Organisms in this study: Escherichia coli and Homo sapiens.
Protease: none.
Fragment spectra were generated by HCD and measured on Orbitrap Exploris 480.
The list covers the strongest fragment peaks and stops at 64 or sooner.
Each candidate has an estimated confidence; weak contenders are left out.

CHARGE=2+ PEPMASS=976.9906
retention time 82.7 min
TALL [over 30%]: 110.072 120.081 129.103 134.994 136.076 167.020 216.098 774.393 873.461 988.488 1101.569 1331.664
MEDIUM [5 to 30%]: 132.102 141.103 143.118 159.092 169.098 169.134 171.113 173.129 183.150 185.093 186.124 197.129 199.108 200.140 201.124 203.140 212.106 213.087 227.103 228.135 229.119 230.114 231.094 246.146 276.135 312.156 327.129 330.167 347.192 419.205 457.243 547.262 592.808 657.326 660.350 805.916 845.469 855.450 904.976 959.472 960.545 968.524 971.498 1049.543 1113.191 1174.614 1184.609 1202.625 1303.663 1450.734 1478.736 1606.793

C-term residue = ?
The residue is leucine or isoleucine (L/I).

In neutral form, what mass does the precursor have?
That works out to 1951.967 Da: (m/z − 1.00728) × 2.

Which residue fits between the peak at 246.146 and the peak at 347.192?
The gap equals 101.046 and corresponds to threonine (T), which has a residue mass of 101.048.

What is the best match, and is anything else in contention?
RFDGALNVDLTEFQTNL [high, 99%]

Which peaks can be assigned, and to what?
imm F 120.081
y1+ 132.102
internal QT-H2O 212.106
internal TN 216.098
y2-H2O+ 228.135
y2-NH3+ 229.119
internal QT 230.114
y2+ 246.146
internal FQ 276.135
y3-NH3+ 330.167
y3+ 347.192
b3+ 419.205
y4-H2O+ 457.243
b5+ 547.262
b11-H2O++ 592.808
b12-H2O++ 657.326
b6+ 660.350
b7+ 774.393
a8+ 845.469
b8-H2O+ 855.450
b8+ 873.461
b9+ 988.488
b10+ 1101.569
b11-H2O+ 1184.609
b11+ 1202.625
a12+ 1303.663
b12+ 1331.664
a13+ 1450.734
b13+ 1478.736
b14+ 1606.793

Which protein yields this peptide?
Tubulin alpha-1A chain (TUBA1A, Q71U36, Homo sapiens), residues 243 to 259 (other genes whose proteins hold it: 7).

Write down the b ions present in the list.
b3, b5, b6, b7, b8, b9, b10, b11, b12, b13 and b14.

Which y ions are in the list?
y1, y2 and y3.